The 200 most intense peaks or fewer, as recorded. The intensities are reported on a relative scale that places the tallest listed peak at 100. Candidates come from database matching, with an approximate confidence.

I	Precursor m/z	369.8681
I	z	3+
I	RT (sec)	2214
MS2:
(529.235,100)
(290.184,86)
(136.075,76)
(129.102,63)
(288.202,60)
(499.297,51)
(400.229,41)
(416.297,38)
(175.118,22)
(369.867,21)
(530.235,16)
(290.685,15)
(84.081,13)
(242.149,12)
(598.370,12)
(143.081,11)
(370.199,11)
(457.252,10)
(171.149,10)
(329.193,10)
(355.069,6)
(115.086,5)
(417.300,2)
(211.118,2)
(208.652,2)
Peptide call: ARGEDYKLR, probability 0.99
Mods: none
Calculated monoisotopic mass: 1106.5833 Da
Intensity explained: 67%
Protein: Threonine--tRNA ligase (thrS, Q88K27)
Residues: 150-158
Protein's organism: Pseudomonas putida
Precursor neutral mass: 1106.582 Da
Stretches of unproven order: A1-D5
Fragment ions:
175.118	y1
288.202	y2
416.297	y3
208.652	y3(2+)
290.184	y4(2+)
529.235	b5
211.118	b2-17
369.867	precursor(3+)
84.081	imm K-17
136.075	imm Y
290.685	y4(2+) iso1
370.199	precursor(3+) iso1
417.300	y3 iso1
530.235	b5 iso1
Probably co-isolated: AAVVAPGR [z=2] - b2 143.081, b3 242.149, y3 329.193, y4 400.229, y5 499.297, y6 598.370

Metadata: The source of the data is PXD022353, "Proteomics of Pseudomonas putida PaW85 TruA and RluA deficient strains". Taxon: Pseudomonas putida KT2440. Recorded for this sample: strain: PaW85 (KT2440 isogenic); material: whole cells; genotype: truA deletion; medium: M9 glucose + casamino acids; time: mid-log phase. Protease: trypsin. The measurements were made on LTQ Orbitrap XL.